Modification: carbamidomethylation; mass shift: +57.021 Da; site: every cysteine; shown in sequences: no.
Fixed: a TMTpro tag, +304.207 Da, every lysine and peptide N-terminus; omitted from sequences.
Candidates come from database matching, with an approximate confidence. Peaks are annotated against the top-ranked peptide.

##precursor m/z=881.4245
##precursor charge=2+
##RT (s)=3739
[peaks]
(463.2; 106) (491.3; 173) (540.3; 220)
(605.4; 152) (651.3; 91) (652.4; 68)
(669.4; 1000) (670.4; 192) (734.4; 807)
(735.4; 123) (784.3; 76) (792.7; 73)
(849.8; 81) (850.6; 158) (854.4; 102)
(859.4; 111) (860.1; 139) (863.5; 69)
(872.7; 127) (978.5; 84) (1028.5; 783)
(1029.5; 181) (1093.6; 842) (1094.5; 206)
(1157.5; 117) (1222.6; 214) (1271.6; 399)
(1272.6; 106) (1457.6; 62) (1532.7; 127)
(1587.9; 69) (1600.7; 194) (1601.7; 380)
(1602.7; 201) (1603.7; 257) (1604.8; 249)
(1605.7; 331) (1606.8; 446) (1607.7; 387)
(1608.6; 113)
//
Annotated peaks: 669.4 y(5)+, 1093.6 b(6)+, 734.4 b(3)+, 1028.5 y(8)+, 1271.6 y(10)+, 540.3 y(4)+, 1222.6 b(7)+, 1094.5 b(6)+ iso1, 670.4 y(5)+ iso1, 1029.5 y(8)+ iso1, 491.3 b(1)+, 605.4 b(2)+, 872.7 p-H2O++, 735.4 b(3)+ iso1, 1157.5 y(9)+, 1272.6 y(10)+ iso1, 463.2 a(1)+, 651.3 y(5)-H2O+, 978.5 b(5)+, 784.3 y(6)+, 1587.9 b(10)+
Candidate peptides:
#1 WNEPFDETYTR 0.99
Mods: only the fixed ones; Chemical formula: C74[13C]7H113N17[15N]2O25; Theoretical neutral mass: 1760.8331 Da; Cleavages seen: 7 of 10; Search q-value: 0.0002; Neutral mass: 1760.834 Da

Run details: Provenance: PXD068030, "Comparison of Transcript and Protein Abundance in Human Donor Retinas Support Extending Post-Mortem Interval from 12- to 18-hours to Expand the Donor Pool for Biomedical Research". The sample under study is from Homo sapiens. The sample: material: retina (macular punch inferior to fovea); mixed in multiplex: post-mortem interval 12 h and 18 h, 7 donors; fraction: high pH fraction 21% acetonitrile. Enzyme: trypsin. The instrument in this experiment was Orbitrap Eclipse; ions were fragmented by CID. Fragment masses are of low resolution, good to about 0.5 m/z.